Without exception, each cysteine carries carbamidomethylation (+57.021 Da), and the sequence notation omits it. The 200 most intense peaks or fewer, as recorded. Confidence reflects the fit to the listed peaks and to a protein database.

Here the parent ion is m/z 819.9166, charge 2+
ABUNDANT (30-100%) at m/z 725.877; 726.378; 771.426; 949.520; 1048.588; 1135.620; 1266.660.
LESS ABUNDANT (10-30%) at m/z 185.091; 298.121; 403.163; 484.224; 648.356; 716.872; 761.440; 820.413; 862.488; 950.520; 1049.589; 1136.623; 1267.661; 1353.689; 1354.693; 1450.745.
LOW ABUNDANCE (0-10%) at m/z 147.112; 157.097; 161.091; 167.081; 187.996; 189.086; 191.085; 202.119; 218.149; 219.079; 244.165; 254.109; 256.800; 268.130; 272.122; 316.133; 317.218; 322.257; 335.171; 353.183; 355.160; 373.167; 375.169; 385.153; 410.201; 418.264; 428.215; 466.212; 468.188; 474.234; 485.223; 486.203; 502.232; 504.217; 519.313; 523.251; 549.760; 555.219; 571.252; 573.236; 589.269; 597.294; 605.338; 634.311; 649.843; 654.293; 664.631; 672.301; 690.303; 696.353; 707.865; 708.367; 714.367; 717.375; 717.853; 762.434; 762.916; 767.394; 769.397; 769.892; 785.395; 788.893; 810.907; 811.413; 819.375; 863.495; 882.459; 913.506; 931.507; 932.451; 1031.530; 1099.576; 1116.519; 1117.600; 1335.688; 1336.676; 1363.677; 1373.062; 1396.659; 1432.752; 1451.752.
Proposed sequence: TSPSMSVSTIETTVAK [very high, 99%]
Molecular formula: C68H119N17O27S; Theoretical neutral mass: 1637.8182 Da; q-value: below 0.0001
Annotated peaks: y1 +K 147.112; y2 +A 218.149; y3 +V 317.218; y4 +T 418.264; y5 +T 519.313; y6 +E 648.356; y7 +I 761.440; y8 +T 862.488; y9 +S 949.520; y10 +V 1048.588; y11 +S 1135.620; y12 +M 1266.660; y13 +S 1353.689; y14 +P 1450.745; y14 2+ 725.877; y15 2+ +S 769.397; b2 +TS 189.086; b4 +PS 373.167; b5 +M 504.217; y9-H2O 931.507; y11-H2O 1117.600; y13-H2O 1335.688; y14-H2O 2+ 716.872; b3-H2O 268.130; b4-H2O 355.160; b5-H2O 486.203; b6-H2O 573.236; b7-H2O 672.301; a2 161.091; precursor-H2O 2+ 810.907; internal SP-CO 157.097; internal SP-H2O 167.081; internal SP 185.091; internal SM-CO 191.085; internal SM 219.079; internal SPS 272.122; internal PSM-H2O 298.121; internal PSM 316.133; internal SPSM 403.163; internal PSMSV 502.232; y14-H2O 2+ 13C 717.375; y14 2+ 13C 726.378; y15 2+ 13C 769.892; precursor-H2O 2+ 13C 811.413; y8 13C 863.495; y9 13C 950.520; y10 13C 1049.589; y11 13C 1136.623; y12 13C 1267.661; y13 13C 1354.693; y14 13C 1451.752

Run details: The origin of the sample is Ferrimicrobium acidiphilum DSM 19497. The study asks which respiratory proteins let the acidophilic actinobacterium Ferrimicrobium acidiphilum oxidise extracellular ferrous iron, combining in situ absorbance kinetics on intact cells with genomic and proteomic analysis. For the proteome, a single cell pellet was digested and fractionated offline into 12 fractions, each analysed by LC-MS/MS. The sample: strain: DSM 19497; material: cells. For digestion, trypsin was used. Recorded with HCD fragmentation (instrument: Orbitrap Fusion).